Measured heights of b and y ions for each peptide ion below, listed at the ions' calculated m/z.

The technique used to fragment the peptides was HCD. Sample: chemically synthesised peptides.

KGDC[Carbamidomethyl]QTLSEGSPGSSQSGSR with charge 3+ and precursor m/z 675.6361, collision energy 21
319.172	2	y_3
345.647	2	b_6^2
402.189	2	b_7^2
406.204	3	y_4
431.704	100	y_9^2
445.705	2	b_8^2
475.220	9	y_10^2
503.731	4	y_11^2
510.227	3	b_9^2
534.263	3	y_5
538.737	14	b_10^2
568.252	5	y_12^2
582.253	23	b_11^2
611.768	4	y_13^2
621.295	6	y_6
630.780	4	b_12^2
659.291	2	b_13^2
690.288	3	b_6
702.807	2	b_14^2
708.327	3	y_7
765.349	9	y_8
803.372	8	b_7
853.868	1	b_17^2
862.401	50	y_9
890.404	4	b_8
949.433	4	y_10
1006.455	4	y_11
1019.446	4	b_9
1076.468	6	b_10
1135.497	1	y_12
1163.500	31	b_11

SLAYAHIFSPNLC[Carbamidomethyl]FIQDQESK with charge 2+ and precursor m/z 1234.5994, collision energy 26
201.123	1	b_2
234.145	12	y_2
272.160	6	b_3
363.187	9	y_3
435.224	4	b_4
491.246	33	y_4
506.261	7	b_5
606.273	23	y_5
643.320	56	b_6
734.332	32	y_6
756.404	100	b_7
847.416	15	y_7
903.472	58	b_8
981.973	37	y_16^2
990.504	49	b_9
994.484	14	y_8
1017.491	14	y_17^2
1099.023	8	y_18^2
1118.031	3	b_19^2
1134.541	10	y_19^2
1154.515	13	y_9
1161.547	2	b_20^2
1201.600	4	b_11
1267.599	5	y_10
1314.684	10	b_12
1474.715	5	b_13
1478.694	35	y_12
1565.726	20	y_13
1621.783	4	b_14
1712.795	24	y_14
1734.867	2	b_15
1977.953	2	b_17

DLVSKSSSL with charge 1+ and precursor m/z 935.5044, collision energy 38
219.134	11	y_2
229.118	100	b_2
328.187	31	b_3
415.219	13	b_4
521.293	14	y_5
608.325	13	y_6
630.346	12	b_6

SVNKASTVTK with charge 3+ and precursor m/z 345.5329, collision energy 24
147.113	22	y_1
187.108	16	b_2
248.160	23	y_2
347.229	9	y_3
367.724	16	y_7^2
424.745	100	y_8^2
448.277	11	y_4
474.280	20	y_9^2
535.309	19	y_5
606.346	41	y_6
734.441	7	y_7

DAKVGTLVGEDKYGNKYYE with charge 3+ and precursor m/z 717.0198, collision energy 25
148.060	1	y_1
187.071	1	b_2
311.124	3	y_2
315.166	1	b_3
414.235	3	b_4
474.187	1	y_3
532.756	1	y_8^2
572.304	1	b_6
590.269	1	y_9^2
602.282	1	y_4
607.325	1	b_12^2
683.302	1	y_11^2
685.388	1	b_7
688.856	1	b_13^2
717.367	100	b_14^2
732.836	1	y_12^2
773.346	1	y_6
784.456	1	b_8
789.378	1	y_13^2
838.436	1	b_16^2
868.412	6	y_15^2
917.947	5	y_16^2
919.968	1	b_17^2
936.410	1	y_7
970.520	1	b_10
981.994	1	y_17^2
1085.547	1	b_11

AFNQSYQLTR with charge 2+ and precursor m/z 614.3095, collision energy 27
175.119	11	y_1
219.113	32	b_2
276.167	21	y_2
333.156	12	b_3
340.690	1	y_5^2
389.251	22	y_3
448.235	4	y_7^2
461.214	7	b_4
505.257	18	y_8^2
517.309	28	y_4
548.246	5	b_5
578.791	5	y_9^2
680.373	50	y_5
711.310	1	b_6
767.405	100	y_6
839.368	1	b_7
895.463	43	y_7
952.452	1	b_8
1009.506	61	y_8
1053.500	1	b_9
1156.575	1	y_9

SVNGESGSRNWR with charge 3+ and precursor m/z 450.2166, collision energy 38
175.119	33	y_1
187.108	16	b_2
316.175	1	y_4^2
359.691	2	y_5^2
361.198	8	y_2
388.202	7	y_6^2
431.718	37	y_7^2
475.241	11	y_3
496.239	5	y_8^2
524.750	28	y_9^2
581.771	100	y_10^2
631.305	4	y_11^2
988.444	4	b_10

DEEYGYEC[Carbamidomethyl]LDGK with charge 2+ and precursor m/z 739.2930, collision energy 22
147.113	3	y_1
204.134	12	y_2
245.077	60	b_2
319.161	16	y_3
374.119	83	b_3
432.245	6	y_4
471.205	2	y_8^2
537.183	17	b_4
552.737	9	y_9^2
592.276	18	y_5
594.204	10	b_5
617.258	13	y_10^2
681.780	1	y_11^2
721.319	38	y_6
757.268	8	b_6
884.382	23	y_7
886.310	4	b_7
941.403	100	y_8
1046.341	1	b_8
1104.467	64	y_9
1159.425	3	b_9
1233.509	22	y_10
1274.452	3	b_10
1331.473	1	b_11

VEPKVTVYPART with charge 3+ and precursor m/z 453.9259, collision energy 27
120.066	1	y_1
222.632	19	y_4^2
229.118	29	b_2
276.167	1	y_2
304.164	7	y_5^2
327.695	1	b_6^2
347.204	7	y_3
377.229	1	b_7^2
444.257	100	y_4
454.266	2	b_4
517.803	6	y_9^2
553.334	2	b_5
566.330	53	y_10^2
607.320	29	y_5
630.851	2	y_11^2
654.382	7	b_6
706.388	7	y_6
753.451	18	b_7
807.436	19	y_7
906.504	20	y_8
916.514	1	b_8
1034.599	1	y_9

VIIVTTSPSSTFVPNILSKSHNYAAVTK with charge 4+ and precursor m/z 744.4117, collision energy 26
213.160	59	b_2
326.244	26	b_3
425.312	4	b_4
548.302	16	y_15^3
652.366	3	y_6
754.402	100	y_21^3
783.413	47	y_22^3
817.096	10	y_23^3
821.949	85	y_15^2
850.778	34	y_24^3
871.483	17	y_16^2
883.801	13	y_25^3
909.829	5	b_26^3
921.496	4	y_26^3
945.018	21	y_17^2
995.541	13	y_18^2
1039.057	18	y_19^2
1082.573	18	y_20^2
1131.100	92	y_21^2
1174.616	22	y_22^2
1225.140	12	y_23^2
1275.664	19	y_24^2